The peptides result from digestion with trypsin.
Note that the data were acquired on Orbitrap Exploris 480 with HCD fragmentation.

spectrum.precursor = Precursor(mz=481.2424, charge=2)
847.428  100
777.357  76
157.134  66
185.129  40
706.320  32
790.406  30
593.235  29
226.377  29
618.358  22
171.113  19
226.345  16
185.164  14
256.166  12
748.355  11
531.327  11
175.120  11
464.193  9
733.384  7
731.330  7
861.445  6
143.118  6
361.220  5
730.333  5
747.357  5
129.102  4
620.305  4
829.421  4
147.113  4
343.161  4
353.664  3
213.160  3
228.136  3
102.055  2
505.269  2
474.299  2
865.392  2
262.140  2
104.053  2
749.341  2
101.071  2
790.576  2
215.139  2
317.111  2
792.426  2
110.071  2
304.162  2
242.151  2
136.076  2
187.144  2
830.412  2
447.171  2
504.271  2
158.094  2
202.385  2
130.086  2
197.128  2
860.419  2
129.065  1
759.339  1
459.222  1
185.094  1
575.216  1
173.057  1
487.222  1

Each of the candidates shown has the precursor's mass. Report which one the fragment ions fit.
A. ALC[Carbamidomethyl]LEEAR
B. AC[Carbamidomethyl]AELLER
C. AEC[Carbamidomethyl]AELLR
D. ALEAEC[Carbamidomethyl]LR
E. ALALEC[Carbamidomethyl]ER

E.

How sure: confident, 99%
Peak labels: imm. E = 102.055 | a2 = 157.134 | y1-NH3 = 158.094 | y1 = 175.120 | b2 = 185.129 | b3 = 256.166 | y2 = 304.162 | y5++ = 353.664 | y3-NH3 = 447.171 | y3 = 464.193 | y4 = 593.235 | y5 = 706.320 | y6-H2O = 759.339 | y6 = 777.357